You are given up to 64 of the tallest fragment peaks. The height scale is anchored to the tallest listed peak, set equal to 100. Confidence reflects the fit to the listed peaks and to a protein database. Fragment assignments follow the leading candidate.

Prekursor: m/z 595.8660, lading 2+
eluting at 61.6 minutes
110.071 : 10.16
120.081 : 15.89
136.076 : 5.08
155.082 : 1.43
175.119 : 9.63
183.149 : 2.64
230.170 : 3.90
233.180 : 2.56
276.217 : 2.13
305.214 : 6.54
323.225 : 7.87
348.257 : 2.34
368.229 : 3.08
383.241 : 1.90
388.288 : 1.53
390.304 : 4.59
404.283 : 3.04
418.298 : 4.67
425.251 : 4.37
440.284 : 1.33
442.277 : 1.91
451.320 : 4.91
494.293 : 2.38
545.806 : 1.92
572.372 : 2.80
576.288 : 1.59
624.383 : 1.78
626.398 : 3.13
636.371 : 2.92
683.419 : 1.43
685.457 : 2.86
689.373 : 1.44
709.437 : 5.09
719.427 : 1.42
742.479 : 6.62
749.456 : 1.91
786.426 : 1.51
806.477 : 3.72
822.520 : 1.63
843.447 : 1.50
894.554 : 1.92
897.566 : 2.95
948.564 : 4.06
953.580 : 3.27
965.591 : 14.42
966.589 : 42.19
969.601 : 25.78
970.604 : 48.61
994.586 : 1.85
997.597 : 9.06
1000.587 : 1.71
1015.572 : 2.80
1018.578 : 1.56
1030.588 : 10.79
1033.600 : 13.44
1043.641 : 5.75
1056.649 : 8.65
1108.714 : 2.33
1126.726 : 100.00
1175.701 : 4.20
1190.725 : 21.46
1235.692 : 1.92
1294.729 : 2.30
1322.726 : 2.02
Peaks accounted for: y1 = 175.119, cleaved tag = 305.214, y3-NH3 = 368.229, a1 = 390.304, b1 = 418.298, y4-NH3 = 425.251, y4 = 442.277, b3-CH4SO = 572.372, y6 = 626.398, b3 = 636.371, b4-CH4SO = 685.457, y7-CH4SO = 709.437, b5-CH4SO = 742.479, b4 = 749.456, b5 = 806.477, parent = 1190.725
Likeliest peptide: [TMTpro]-LM[Oxidation]ALGPIR 90%
PTMs: a TMTpro tag on the N-terminus and oxidation on M2; Formula: C47[13C]7H96N12[15N]2O13S; Precursor error: -0.3 ppm; Intensity explained: 18%; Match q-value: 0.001; From protein: Microtubule-actin cross-linking factor 1 (Macf1, D3ZHV2); Observed mass: 1189.717 Da; Order not fixed by the main ion series: P6-I7

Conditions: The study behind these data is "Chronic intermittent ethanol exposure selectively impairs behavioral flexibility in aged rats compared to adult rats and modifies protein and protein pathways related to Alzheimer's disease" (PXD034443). Source species: Rattus norvegicus. Sample details: material: hippocampus; time: aged (70 weeks old at start); tmt mix: ethanol gavage and water gavage rats; fraction: 14. The digestion used trypsin. The peptides were measured on Q Exactive HF.